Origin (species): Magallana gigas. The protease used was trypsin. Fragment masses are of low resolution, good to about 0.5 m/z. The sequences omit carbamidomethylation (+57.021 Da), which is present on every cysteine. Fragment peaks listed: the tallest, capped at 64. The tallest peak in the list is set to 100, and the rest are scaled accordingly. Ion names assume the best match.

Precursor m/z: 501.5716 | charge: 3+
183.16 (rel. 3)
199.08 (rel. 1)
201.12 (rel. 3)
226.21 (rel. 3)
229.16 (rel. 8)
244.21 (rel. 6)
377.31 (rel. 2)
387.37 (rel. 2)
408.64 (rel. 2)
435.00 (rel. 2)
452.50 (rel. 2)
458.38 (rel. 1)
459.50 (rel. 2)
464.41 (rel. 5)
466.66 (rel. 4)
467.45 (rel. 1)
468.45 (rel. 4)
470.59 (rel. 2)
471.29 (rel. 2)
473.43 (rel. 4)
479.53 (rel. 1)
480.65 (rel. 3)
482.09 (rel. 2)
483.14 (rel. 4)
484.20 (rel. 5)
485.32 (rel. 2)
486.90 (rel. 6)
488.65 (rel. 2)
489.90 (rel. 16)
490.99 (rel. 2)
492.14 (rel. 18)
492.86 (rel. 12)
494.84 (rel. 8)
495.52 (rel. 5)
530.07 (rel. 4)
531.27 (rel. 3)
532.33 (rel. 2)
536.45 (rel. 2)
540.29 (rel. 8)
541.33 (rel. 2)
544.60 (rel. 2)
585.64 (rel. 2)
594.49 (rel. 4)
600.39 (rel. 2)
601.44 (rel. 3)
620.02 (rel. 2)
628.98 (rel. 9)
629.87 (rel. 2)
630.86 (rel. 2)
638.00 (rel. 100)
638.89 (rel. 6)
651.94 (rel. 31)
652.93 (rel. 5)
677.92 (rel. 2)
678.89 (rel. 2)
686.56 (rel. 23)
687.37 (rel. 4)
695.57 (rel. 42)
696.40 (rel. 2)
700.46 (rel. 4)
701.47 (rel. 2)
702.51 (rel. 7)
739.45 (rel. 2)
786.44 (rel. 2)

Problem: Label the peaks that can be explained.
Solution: {"201.12": "a2", "229.16": "b2", "377.31": "y3", "540.29": "y4", "541.33": "y4 M+1", "594.49": "y9 2+", "628.98": "y10-H2O 2+", "638.00": "y10 2+", "686.56": "y11-H2O 2+", "695.57": "y11 2+"}

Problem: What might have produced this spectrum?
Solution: {"LDSEKENFYTEK": 0.99}

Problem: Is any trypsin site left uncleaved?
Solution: The peptide has 1, after K5.

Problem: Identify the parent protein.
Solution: Small ribosomal subunit protein uS15m (A0A8W8J3R2), residues 328 to 339 (other genes whose proteins hold it: 2).